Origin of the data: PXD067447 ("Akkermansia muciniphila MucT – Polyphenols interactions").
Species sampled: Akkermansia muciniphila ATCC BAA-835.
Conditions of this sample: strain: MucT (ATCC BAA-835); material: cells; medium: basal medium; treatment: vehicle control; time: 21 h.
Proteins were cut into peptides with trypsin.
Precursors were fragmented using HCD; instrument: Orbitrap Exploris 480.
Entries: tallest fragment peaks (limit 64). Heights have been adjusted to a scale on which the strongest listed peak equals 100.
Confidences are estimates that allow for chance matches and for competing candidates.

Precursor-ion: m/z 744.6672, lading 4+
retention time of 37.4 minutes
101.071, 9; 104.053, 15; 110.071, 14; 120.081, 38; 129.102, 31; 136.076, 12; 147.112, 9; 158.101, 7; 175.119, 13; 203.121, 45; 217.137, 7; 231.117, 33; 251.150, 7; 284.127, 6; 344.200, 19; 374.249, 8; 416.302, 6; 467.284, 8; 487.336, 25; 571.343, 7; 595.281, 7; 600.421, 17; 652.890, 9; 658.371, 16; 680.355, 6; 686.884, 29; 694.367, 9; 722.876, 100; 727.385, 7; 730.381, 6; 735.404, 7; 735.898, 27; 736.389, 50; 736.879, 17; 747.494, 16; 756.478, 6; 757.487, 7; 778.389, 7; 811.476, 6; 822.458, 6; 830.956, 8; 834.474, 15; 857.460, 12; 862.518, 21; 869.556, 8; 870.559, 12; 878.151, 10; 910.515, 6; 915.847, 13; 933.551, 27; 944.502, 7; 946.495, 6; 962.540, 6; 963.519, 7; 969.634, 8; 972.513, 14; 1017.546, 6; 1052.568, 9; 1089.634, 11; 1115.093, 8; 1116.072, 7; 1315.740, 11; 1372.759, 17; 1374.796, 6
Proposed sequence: MVLMAGLHKAPLNQVGPEGVADFLAIRK (99%)
PTMs: none
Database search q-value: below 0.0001
Source protein: Class II aldolase/adducin family protein (Amuc_1829, B2UN36)
Organism: Akkermansia muciniphila
Annotated peaks: [(101.071, "imm. Q"), (104.053, "imm. M"), (110.071, "imm. H"), (120.081, "imm. F"), (129.102, "y1-H2O"), (147.112, "y1"), (203.121, "a2"), (231.117, "b2"), (251.150, "int. LH"), (284.127, "int. GPE"), (344.200, "b3"), (374.249, "y6²⁺"), (416.302, "y3"), (467.284, "y8²⁺"), (487.336, "y4"), (600.421, "y5"), (658.371, "y12²⁺"), (686.884, "y13²⁺"), (747.494, "y6"), (830.956, "b16²⁺"), (834.474, "y24³⁺"), (857.460, "y16²⁺"), (862.518, "y7"), (878.151, "y25³⁺"), (915.847, "y26³⁺"), (933.551, "y8"), (962.540, "y18²⁺"), (963.519, "b9-H2O"), (972.513, "b19²⁺"), (1052.568, "b10"), (1089.634, "y10"), (1115.093, "b22²⁺"), (1315.740, "y12"), (1372.759, "y13")]